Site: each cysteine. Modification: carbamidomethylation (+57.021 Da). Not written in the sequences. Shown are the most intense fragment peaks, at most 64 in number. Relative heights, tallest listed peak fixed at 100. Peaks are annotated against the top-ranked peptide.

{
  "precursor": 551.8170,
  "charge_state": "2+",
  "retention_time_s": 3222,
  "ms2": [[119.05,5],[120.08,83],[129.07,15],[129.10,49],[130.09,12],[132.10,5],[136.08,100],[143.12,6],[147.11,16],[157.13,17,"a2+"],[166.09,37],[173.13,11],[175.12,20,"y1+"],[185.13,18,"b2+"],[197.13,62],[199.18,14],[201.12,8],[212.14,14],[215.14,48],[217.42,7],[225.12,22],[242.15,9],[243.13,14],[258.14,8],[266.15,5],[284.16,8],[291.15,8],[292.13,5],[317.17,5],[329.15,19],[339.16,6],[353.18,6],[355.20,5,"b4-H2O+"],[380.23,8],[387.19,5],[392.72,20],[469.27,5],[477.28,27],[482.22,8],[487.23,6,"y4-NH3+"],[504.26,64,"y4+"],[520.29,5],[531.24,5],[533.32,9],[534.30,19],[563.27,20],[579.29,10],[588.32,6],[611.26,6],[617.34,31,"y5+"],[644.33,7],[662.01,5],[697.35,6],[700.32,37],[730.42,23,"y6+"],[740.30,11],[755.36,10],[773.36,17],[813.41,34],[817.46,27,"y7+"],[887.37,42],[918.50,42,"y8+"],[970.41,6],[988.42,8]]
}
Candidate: LATSLIPTMR
Probability correct: 0.99
Mods: none
Chemical formula: C48H87N13O14S
Monoisotopic mass: 1101.6216 Da
Mass error: -2.0 ppm
Cleavages seen: 6 of 9
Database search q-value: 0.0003

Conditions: The biological material was derived from Schistosoma mansoni. Recorded for this sample: material: esophageal fragment of adult worm; time: adult, 45 days after mouse infection. The sample was digested using trypsin. Instrument for these spectra: Q Exactive HF.